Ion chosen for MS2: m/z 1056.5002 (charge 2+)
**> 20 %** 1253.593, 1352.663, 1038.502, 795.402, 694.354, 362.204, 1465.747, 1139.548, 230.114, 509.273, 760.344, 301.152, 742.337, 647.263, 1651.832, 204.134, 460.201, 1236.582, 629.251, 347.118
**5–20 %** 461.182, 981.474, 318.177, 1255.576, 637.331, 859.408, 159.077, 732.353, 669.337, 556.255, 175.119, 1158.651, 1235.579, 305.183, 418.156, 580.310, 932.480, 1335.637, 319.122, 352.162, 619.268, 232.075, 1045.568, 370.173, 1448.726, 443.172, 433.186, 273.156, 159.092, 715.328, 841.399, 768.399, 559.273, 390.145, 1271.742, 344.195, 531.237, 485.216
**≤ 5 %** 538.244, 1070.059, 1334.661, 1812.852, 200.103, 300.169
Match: TGAAC[+57.0215]WLVNTGWTGGAFGTGK [very high]
Modifications: carbamidomethylation on C5; Calculated mass: 2110.9895 Da; Precursor error: -1.7 ppm; Explained intensity: 84%; Neutral mass: 2110.986 Da; Stretches of unproven order: T1-G2, G20-K21
Annotated peaks: 159.077 b2, 159.092 Imm-W, 200.103 int(GAA), 204.134 y2, 230.114 b3, 232.075 int(AC[+57.0215]), 273.156 a4, 300.169 int(WL), 301.152 b4, 305.183 y3, 319.122 int(C[+57.0215]W-CO), 344.195 y4-H2O, 347.118 int(C[+57.0215]W), 362.204 y4, 418.156 int(AC[+57.0215]W), 433.186 a5, 443.172 b5-H2O, 460.201 int(C[+57.0215]WL), 461.182 b5, 509.273 y5, 531.237 int(AC[+57.0215]WL), 559.273 int(C[+57.0215]WLV), 580.310 y6, 619.268 a6, 629.251 b6-H2O, 637.331 y7, 647.263 b6, 694.354 y8, 732.353 a7, 742.337 b7-H2O, 760.344 b7, 795.402 y9, 841.399 b8-H2O, 859.408 b8, 981.474 y10, 1038.502 y11, 1139.548 y12, 1235.579 y13-H2O, 1253.593 y13, 1334.661 y14-H2O, 1335.637 y14-NH3, 1352.663 y14, 1448.726 y15-NH3, 1465.747 y15, 1651.832 y16

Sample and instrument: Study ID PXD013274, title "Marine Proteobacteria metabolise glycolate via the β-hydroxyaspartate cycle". The analysed material came from Paracoccus denitrificans PD1222. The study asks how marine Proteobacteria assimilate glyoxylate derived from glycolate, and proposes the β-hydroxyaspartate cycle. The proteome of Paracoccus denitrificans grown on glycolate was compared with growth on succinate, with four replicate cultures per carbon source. Recorded for this sample: strain: PD1222; material: cells; time: mid-exponential phase; extract: SDS lysate, tryptic peptides (SP3). Protease: trypsin. Recorded on Q Exactive.